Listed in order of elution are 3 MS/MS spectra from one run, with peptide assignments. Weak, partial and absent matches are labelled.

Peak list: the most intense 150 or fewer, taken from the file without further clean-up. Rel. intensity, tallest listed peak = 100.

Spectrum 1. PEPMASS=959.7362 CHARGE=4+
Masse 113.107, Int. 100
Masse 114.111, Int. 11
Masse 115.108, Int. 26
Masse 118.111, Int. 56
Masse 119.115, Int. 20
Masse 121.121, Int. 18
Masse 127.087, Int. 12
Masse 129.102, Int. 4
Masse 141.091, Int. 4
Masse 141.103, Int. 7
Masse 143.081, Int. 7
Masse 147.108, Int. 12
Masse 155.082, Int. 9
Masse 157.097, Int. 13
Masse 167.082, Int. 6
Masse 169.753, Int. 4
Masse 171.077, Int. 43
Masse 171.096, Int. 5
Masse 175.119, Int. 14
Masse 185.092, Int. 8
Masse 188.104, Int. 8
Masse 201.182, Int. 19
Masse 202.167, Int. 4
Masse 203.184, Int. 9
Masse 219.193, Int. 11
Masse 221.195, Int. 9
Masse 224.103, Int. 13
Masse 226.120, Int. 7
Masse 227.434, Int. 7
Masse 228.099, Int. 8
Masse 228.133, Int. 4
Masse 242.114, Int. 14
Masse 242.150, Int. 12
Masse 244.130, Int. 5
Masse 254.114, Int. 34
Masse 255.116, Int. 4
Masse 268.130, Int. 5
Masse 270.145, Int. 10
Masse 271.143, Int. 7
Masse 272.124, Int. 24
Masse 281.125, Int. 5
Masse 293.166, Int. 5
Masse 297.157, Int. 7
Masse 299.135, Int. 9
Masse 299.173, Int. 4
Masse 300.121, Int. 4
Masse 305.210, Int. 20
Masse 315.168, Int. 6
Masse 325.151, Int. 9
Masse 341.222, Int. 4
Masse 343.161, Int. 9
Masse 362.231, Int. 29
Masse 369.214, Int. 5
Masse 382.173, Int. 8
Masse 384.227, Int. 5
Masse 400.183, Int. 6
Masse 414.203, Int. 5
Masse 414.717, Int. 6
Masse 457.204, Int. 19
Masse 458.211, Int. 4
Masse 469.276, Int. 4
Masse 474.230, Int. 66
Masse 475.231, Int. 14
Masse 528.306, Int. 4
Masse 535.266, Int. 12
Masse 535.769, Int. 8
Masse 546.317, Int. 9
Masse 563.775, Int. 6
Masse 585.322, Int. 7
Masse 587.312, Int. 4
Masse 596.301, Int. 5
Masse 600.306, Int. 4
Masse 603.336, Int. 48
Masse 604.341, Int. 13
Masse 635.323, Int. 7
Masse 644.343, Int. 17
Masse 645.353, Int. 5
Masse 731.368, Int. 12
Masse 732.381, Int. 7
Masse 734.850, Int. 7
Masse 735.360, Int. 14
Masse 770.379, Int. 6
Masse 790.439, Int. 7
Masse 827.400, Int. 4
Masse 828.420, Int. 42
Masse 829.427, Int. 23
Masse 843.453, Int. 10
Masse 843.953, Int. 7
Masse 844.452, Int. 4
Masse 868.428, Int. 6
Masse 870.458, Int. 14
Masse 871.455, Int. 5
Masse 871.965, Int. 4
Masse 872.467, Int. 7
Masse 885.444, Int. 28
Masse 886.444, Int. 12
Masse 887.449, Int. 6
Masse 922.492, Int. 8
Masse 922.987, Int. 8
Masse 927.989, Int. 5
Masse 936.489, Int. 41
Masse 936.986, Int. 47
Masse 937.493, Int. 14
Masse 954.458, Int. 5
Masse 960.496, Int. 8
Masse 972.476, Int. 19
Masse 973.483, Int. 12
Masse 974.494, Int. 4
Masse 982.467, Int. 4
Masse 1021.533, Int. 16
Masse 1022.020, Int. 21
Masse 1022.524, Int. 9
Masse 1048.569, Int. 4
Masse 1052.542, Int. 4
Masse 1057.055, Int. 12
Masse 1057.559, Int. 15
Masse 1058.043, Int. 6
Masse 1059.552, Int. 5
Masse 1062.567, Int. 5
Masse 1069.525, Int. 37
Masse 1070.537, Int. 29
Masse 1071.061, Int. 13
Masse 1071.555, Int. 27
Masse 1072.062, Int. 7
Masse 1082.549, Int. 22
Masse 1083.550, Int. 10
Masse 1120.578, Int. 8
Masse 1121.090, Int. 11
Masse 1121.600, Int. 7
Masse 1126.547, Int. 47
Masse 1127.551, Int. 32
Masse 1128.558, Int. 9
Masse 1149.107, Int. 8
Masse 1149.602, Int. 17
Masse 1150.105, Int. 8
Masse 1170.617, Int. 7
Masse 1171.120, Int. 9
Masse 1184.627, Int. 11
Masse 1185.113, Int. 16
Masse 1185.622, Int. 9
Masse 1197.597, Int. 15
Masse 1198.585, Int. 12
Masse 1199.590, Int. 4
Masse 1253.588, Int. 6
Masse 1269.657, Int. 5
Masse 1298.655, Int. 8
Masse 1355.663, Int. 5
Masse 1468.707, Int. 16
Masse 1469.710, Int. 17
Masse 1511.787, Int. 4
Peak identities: 113.107 [reporter ion] | 114.111 [reporter ion] | 115.108 [reporter ion] | 118.111 [reporter ion] | 119.115 [reporter ion] | 121.121 [reporter ion] | 127.087 [int. GP-CO] | 129.102 [int. GV-CO] | 143.081 [int. P(ox)G-CO] | 155.082 [int. GP] | 157.097 [int. GV] | 167.082 [int. PS-H2O] | 171.077 [int. P(ox)G] | 175.119 [y1] | 185.092 [int. PS] | 224.103 [int. PSG-H2O] | 226.120 [int. AGP] | 228.133 [int. VGA] | 242.114 [int. PSG] | 254.114 [int. P(ox)GT-H2O] | 255.116 [int. P(ox)GT-H2O isotope] | 268.130 [int. GPP(ox)] | 270.145 [int. P(ox)GV] | 272.124 [int. P(ox)GT] | 299.135 [int. GAP(ox)G] | 300.121 [int. GEP(ox)] | 305.210 [tag ion] | 325.151 [int. GPP(ox)G] | 343.161 [int. AP(ox)GT] | 362.231 [b1] | 369.214 [int. P(ox)GVV] | 400.183 [int. P(ox)GTAG] | 414.717 [y8 2+] | 457.204 [y4-NH3] | 458.211 [y4-NH3 isotope] | 474.230 [y4] | 475.231 [y4 isotope] | 528.306 [b3-H2O] | 535.266 [y11 2+] | 535.769 [y11 2+ isotope] | 546.317 [b3] | 563.775 [y12 2+] | 585.322 [b4-H2O] | 587.312 [y5] | 603.336 [b4] | 604.341 [b4 isotope] | 644.343 [y6] | 645.353 [y6 isotope] | 731.368 [y7] | 734.850 [y16 2+] | 770.379 [y17 2+] | 828.420 [y8] | 829.427 [y8 isotope] | 843.453 [b12 2+] | 843.953 [b12 2+ isotope] | 844.452 [b12 2+ 2nd isotope] | 868.428 [y9-NH3] | 870.458 [b7] | 871.455 [b7 isotope] | 885.444 [y9] | 886.444 [y9 isotope] | 887.449 [y9 2nd isotope] | 927.989 [b14-NH3 2+] | 936.489 [b14 2+] | 936.986 [b14 2+ isotope] | 937.493 [b14 2+ 2nd isotope] | 954.458 [y10-H2O] | 972.476 [y10] | 973.483 [y10 isotope] | 974.494 [y10 2nd isotope] | 1021.533 [b16 2+] | 1069.525 [y11] | 1070.537 [y11 isotope] | 1071.061 [b17 2+] | 1071.555 [b17 2+ isotope] | 1072.062 [b17 2+ 2nd isotope] | 1082.549 [b9] | 1083.550 [b9 isotope] | 1120.578 [b18 2+] | 1126.547 [y12] | 1127.551 [y12 isotope] | 1128.558 [y12 2nd isotope] | 1149.107 [b19 2+] | 1149.602 [b19 2+ isotope] | 1150.105 [b19 2+ 2nd isotope] | 1184.627 [b20 2+] | 1197.597 [y13] | 1253.588 [b11] | 1269.657 [b22 2+] | 1298.655 [y14] | 1355.663 [y15] | 1468.707 [y16] | 1469.710 [y16 isotope]
Ranked matches:
1) (itraq8)-GPSGPP(ox)GPDGNK(itraq8)GEP(ox)GVVGAP(ox)GTAGPSGPSGLP(ox)GER	0.70
2) other	0.30

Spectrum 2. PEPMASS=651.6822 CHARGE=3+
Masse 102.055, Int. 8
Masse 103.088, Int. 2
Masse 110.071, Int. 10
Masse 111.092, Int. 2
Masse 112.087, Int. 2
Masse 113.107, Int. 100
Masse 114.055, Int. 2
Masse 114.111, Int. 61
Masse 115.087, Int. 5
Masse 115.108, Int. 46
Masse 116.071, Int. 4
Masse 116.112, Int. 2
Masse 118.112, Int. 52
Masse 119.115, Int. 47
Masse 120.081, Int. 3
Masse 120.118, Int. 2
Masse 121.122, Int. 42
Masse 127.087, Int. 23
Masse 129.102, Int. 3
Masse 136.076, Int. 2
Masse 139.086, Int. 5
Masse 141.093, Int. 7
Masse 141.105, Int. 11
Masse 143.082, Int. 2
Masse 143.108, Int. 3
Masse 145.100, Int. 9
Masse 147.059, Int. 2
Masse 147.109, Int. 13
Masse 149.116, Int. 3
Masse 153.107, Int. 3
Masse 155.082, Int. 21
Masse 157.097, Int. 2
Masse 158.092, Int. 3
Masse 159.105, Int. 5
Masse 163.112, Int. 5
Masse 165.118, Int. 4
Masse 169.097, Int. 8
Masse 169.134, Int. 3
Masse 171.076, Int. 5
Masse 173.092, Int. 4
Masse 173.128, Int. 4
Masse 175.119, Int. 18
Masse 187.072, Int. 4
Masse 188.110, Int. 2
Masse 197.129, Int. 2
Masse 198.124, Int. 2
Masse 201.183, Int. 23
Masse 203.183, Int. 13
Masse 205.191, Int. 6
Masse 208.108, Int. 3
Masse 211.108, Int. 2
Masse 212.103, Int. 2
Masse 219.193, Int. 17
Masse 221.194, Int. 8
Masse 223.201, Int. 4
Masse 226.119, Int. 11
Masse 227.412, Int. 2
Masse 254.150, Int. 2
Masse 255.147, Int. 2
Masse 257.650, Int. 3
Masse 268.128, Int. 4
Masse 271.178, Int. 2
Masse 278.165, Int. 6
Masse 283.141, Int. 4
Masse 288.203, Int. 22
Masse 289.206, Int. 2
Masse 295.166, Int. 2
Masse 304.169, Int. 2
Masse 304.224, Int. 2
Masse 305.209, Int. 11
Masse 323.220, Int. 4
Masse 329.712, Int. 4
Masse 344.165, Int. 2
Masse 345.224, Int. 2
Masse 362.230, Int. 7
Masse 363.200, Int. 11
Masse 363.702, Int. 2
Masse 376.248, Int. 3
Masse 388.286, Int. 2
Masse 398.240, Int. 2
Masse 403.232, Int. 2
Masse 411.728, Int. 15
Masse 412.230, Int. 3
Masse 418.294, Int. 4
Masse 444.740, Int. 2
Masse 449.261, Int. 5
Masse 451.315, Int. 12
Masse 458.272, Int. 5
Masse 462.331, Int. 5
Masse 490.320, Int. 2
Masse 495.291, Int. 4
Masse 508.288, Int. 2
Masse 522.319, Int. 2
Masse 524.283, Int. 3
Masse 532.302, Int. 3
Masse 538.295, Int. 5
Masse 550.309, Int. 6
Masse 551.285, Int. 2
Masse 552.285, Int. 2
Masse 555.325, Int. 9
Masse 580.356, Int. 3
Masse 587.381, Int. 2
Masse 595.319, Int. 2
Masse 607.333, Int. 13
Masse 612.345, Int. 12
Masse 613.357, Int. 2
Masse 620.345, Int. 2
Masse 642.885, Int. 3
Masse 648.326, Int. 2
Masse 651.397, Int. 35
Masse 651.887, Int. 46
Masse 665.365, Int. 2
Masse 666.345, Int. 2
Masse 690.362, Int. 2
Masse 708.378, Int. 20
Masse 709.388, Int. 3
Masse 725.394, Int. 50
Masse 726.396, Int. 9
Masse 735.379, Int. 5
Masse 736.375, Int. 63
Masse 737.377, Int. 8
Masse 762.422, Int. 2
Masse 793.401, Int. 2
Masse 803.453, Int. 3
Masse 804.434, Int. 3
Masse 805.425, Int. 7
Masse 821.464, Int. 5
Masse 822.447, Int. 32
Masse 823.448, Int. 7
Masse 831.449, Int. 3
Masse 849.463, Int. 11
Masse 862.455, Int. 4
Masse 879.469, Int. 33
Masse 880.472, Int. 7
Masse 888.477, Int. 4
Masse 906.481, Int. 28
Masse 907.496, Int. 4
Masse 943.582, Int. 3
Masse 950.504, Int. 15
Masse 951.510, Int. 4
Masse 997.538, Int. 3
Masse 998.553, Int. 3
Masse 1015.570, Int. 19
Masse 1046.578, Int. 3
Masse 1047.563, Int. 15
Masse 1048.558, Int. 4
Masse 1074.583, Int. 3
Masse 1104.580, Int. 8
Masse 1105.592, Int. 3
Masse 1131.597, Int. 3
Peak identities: 102.055 [E immonium] | 112.087 [R-NH3 immonium] | 113.107 [reporter ion] | 114.111 [reporter ion] | 115.108 [reporter ion] | 116.112 [reporter ion] | 118.112 [reporter ion] | 119.115 [reporter ion] | 120.118 [reporter ion] | 121.122 [reporter ion] | 127.087 [int. GP-CO] | 143.082 [int. P(ox)G-CO] | 155.082 [int. GP] | 158.092 [y1-NH3] | 169.097 [int. PA] | 171.076 [int. P(ox)G] | 175.119 [y1] | 187.072 [int. GE] | 211.108 [int. PP(ox)] | 226.119 [int. GPA] | 268.128 [int. GPP(ox)] | 271.178 [y2-NH3] | 278.165 [y5 2+] | 283.141 [int. GPAG] | 288.203 [y2] | 289.206 [y2 isotope] | 345.224 [y3] | 362.230 [b1] | 363.200 [y7 2+] | 363.702 [y7 2+ isotope] | 411.728 [y8 2+] | 412.230 [y8 2+ isotope] | 449.261 [b2] | 458.272 [y4] | 522.319 [a3] | 524.283 [y11 2+] | 532.302 [b3-H2O] | 538.295 [y5-NH3] | 550.309 [b3] | 551.285 [int. P(ox)GPP(ox)GL] | 555.325 [y5] | 595.319 [y6-NH3] | 607.333 [b4] | 612.345 [y6] | 708.378 [a5] | 709.388 [a5 isotope] | 725.394 [y7] | 726.396 [y7 isotope] | 736.375 [b5] | 737.377 [b5 isotope] | 805.425 [y8-NH3] | 821.464 [a6] | 822.447 [y8] | 823.448 [y8 isotope] | 831.449 [b6-H2O] | 849.463 [b6] | 879.469 [y9] | 880.472 [y9 isotope] | 888.477 [b7-H2O] | 906.481 [b7] | 950.504 [y10] | 951.510 [y10 isotope] | 1046.578 [a9] | 1047.563 [y11] | 1048.558 [y11 isotope] | 1074.583 [b9] | 1104.580 [y12] | 1105.592 [y12 isotope] | 1131.597 [b10]
Ranked matches:
1) (itraq8)-GSTGEIGPAGPP(ox)GPP(ox)GLR	0.75
2) other	0.25

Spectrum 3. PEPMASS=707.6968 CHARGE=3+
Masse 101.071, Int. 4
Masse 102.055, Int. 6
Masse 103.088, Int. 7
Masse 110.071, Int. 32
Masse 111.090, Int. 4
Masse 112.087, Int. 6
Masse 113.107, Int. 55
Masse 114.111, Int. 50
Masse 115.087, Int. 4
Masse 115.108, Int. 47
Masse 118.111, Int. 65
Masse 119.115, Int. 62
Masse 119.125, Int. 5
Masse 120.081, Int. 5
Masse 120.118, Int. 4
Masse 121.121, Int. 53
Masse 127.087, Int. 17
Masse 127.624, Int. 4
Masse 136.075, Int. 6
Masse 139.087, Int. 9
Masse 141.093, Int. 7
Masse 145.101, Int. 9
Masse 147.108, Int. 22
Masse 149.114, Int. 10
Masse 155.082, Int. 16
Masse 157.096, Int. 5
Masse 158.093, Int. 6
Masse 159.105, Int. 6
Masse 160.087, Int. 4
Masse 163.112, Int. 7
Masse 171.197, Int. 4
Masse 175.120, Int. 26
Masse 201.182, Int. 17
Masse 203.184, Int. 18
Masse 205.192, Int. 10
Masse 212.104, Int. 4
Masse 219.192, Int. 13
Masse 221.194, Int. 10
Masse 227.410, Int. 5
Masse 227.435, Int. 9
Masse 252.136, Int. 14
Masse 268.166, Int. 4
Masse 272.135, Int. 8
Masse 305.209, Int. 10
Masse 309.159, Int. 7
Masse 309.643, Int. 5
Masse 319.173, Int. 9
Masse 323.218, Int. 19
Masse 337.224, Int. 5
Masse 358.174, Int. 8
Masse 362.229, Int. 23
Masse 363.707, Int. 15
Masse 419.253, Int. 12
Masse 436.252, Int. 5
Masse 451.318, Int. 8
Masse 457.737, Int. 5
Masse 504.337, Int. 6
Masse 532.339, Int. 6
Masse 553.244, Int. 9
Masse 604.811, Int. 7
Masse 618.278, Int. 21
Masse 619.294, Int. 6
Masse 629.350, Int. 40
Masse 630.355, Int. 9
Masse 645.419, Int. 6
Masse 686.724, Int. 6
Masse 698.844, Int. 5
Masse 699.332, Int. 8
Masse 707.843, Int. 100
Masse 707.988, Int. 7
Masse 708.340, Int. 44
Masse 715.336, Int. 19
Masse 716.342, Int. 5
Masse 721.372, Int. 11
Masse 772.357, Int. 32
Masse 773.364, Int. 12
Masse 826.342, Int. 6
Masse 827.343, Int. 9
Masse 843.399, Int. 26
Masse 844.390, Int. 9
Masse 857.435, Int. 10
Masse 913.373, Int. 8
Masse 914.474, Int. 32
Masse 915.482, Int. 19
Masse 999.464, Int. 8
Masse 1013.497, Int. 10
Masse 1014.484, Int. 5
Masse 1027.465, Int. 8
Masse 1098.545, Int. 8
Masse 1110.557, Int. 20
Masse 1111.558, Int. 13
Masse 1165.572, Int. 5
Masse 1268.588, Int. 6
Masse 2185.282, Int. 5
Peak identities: 102.055 [E immonium] | 112.087 [R-NH3 immonium] | 113.107 [reporter ion] | 114.111 [reporter ion] | 115.108 [reporter ion] | 118.111 [reporter ion] | 119.115 [reporter ion] | 120.118 [reporter ion] | 121.121 [reporter ion] | 158.093 [y1-NH3] | 160.087 [y3 2+] | 175.120 [y1] | 252.136 [int. GPP] | 268.166 [int. PGL] | 309.643 [y6 2+] | 319.173 [y3] | 358.174 [y7 2+] | 362.229 [b1] | 436.252 [int. PPGLA] | 553.244 [int. PP(ox)GPMG] | 618.278 [y6] | 629.350 [b4] | 630.355 [b4 isotope] | 715.336 [y7] | 716.342 [y7 isotope] | 772.357 [y8] | 773.364 [y8 isotope] | 843.399 [y9] | 857.435 [b6] | 914.474 [b7] | 915.482 [b7 isotope] | 1013.497 [y11] | 1110.557 [y12] | 1111.558 [y12 isotope] | 1165.572 [b10]
Ranked matches:
1) (itraq8)-GPP(ox)GPMGPPGLAGPP(ox)GESGR	0.70
2) other	0.30

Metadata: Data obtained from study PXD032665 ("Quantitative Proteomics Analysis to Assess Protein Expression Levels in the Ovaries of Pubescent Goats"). The material is from Capra hircus. Sample conditions: strain: Anhui white goat; material: ovary; itraq mix: prepubertal and pubertal ovaries. Proteolytic enzyme: trypsin. Instrument for these spectra: Q Exactive HF.